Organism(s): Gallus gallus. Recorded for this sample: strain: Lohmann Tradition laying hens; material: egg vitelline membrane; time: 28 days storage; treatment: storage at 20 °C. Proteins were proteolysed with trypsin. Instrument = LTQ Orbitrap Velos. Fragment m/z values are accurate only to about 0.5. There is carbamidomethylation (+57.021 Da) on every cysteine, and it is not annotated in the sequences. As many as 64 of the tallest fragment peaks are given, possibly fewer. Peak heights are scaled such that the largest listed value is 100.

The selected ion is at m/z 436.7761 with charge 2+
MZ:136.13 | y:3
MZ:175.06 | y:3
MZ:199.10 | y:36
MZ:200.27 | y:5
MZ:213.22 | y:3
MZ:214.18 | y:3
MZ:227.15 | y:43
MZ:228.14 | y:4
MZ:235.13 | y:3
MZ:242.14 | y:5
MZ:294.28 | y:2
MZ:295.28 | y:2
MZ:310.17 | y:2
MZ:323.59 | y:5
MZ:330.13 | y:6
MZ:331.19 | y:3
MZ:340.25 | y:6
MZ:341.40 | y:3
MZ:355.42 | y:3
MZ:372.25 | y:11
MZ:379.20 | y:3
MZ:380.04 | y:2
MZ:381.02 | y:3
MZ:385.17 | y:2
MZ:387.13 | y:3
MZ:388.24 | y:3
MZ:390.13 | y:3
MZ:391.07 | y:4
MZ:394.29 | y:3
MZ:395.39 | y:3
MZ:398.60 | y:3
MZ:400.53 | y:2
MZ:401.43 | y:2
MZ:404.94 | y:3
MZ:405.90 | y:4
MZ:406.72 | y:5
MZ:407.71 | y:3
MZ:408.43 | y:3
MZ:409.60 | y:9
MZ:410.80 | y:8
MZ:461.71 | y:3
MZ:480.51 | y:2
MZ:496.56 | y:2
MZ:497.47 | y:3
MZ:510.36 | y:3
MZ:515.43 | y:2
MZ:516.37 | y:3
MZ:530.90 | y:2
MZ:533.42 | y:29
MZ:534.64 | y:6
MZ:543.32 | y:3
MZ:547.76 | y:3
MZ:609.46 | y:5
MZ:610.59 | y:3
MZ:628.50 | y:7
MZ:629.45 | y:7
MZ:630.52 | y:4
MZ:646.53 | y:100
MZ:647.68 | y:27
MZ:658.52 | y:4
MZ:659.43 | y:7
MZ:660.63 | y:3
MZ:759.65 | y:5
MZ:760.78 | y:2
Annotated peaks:
y5: 533.42
y6: 646.53
y7: 759.65
b2: 227.15
b3: 340.25
y5-H2O: 515.43
y6-H2O: 628.50
a2: 199.10
y6 iso1: 647.68
y7 iso1: 760.78
Interpretation: LLLTTPSK, probability 45%